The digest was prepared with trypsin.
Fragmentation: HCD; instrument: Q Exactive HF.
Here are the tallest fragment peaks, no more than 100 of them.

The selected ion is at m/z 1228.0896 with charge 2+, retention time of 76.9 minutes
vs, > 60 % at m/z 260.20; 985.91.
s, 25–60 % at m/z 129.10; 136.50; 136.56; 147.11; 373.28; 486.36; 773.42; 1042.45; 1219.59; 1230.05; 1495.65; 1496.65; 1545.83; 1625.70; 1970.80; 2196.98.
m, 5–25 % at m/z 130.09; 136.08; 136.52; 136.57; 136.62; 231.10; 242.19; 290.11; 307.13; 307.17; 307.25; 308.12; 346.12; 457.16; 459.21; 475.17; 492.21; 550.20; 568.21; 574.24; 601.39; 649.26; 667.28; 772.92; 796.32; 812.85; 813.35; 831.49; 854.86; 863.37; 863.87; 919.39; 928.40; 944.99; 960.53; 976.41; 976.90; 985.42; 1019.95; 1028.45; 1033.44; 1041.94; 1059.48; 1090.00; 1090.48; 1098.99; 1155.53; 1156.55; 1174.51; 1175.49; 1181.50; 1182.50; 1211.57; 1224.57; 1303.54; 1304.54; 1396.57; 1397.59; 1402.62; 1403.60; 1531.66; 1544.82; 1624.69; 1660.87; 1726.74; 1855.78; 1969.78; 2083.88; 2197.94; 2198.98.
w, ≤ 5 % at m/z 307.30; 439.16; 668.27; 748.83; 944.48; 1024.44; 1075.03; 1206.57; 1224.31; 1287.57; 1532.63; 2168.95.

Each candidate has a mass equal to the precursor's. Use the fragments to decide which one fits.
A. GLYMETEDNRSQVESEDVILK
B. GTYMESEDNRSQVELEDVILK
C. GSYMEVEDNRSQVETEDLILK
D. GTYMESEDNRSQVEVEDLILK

Option C.

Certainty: 0.99
Peak annotations:
m/z 260.20: y2
m/z 486.36: y4
m/z 1219.59: p-NH3++
m/z 147.11: y1
m/z 1496.65: b13 iso1
m/z 373.28: y3
m/z 129.10: y1-H2O
m/z 773.42: y13++ iso1
m/z 1495.65: b13
m/z 976.90: b17-NH3++
m/z 601.39: y5
m/z 985.42: b17++
m/z 1033.44: b18-NH3++
m/z 130.09: y1-NH3
m/z 346.12: int. TED
m/z 308.12: b3
m/z 772.92: y13++
m/z 568.21: b5
m/z 831.49: y7
m/z 475.17: int. ETED
m/z 136.08: immonium Y
m/z 1396.57: b12
m/z 1182.50: b10 iso1
m/z 1544.82: y13
m/z 667.28: b6
m/z 1969.78: b17
m/z 242.19: y2-H2O
m/z 550.20: b5-H2O
m/z 1624.69: b14
m/z 290.11: b3-H2O
m/z 1181.50: b10
m/z 1041.94: b18++
m/z 863.87: b15++ iso1
m/z 919.39: b16-NH3++
m/z 960.53: y8
m/z 812.85: b14++
m/z 649.26: b6-H2O
m/z 231.10: int. ET
m/z 459.21: int. VETE
m/z 796.32: b7
m/z 863.37: b15++
m/z 854.86: b15-NH3++
m/z 976.41: b17-H2O++
m/z 1090.00: b19-NH3++
m/z 944.48: y16++
m/z 439.16: b4